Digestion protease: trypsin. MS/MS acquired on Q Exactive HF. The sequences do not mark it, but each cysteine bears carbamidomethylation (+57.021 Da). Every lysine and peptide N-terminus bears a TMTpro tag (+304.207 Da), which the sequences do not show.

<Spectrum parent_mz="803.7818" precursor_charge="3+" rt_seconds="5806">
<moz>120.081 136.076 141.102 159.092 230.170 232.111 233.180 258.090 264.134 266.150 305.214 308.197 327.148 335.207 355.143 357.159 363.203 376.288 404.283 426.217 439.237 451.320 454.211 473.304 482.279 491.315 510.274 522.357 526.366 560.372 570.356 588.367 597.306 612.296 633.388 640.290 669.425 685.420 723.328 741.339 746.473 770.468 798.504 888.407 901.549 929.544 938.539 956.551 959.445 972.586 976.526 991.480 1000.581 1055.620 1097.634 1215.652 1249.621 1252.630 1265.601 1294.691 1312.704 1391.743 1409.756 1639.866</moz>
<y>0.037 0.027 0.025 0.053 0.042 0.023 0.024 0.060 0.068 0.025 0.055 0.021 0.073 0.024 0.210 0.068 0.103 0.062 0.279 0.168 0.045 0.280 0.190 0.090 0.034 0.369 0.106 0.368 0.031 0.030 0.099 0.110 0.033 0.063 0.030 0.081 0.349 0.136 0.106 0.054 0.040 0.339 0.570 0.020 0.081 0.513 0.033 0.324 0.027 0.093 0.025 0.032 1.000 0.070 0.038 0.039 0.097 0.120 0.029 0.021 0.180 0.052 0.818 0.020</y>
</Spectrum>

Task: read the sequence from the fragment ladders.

Precursor at m/z 803.7818 and 3+, hence neutral mass 2408.324 Da.

From a start of water plus a proton (19.018), the y ions read from the C-terminal end:
y1 451.320: +432.302 = K(+304.21)
y2 522.357: +71.037 = A
y3 669.425: +147.068 = F
y4 770.468: +101.043 = T
y5 956.551: +186.083 = W
y6 1055.620: +99.069 = V
y7 1215.652: +160.032 = C(+57.02)
y8 1312.704: +97.052 = P
y9 1409.756: +97.052 = P
MH+ exceeds the last y ion by 999.57, corresponding to an open gap

Take a proton (1.007) as the start and read the b series from the N-terminus:
b1 404.283: +403.276 = V with the terminal +304.21
b2 491.315: +87.032 = S
b3 588.367: +97.052 = P
b4 685.420: +97.053 = P
b5 798.504: +113.084 = L/I
b6 929.544: +131.040 = M
b7 1000.581: +71.037 = A
b8 1097.634: +97.053 = P
b ion 1639.866: +542.232 = an open gap

Result: VSPPLMAPPCVWTFAK, 2408.325 Da (calculated). Caveat: nothing in these steps tells L from I.

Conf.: 99%
Interpreted peaks:
451.320 → y1
522.357 → y2
669.425 → y3
770.468 → y4
956.551 → y5
1055.620 → y6
1215.652 → y7
1312.704 → y8
1409.756 → y9
404.283 → b1
491.315 → b2
588.367 → b3
685.420 → b4
798.504 → b5
929.544 → b6
1000.581 → b7
1097.634 → b8
1639.866 → b12
938.539 → y5-H2O
1294.691 → y8-H2O
1391.743 → y9-H2O
473.304 → b2-H2O
570.356 → b3-H2O
376.288 → a1
560.372 → a3
901.549 → a6
972.586 → a7
258.090 → int(PC)
266.150 → int(APP)
308.197 → int(PPL)
355.143 → int(PPC)
357.159 → int(PCV)
439.237 → int(PPLM)
454.211 → int(PPCV)
510.274 → int(PPLMA)
640.290 → int(PPCVW)
741.339 → int(PPCVWT)
120.081 → imm F
159.092 → imm W
305.214 → whole tag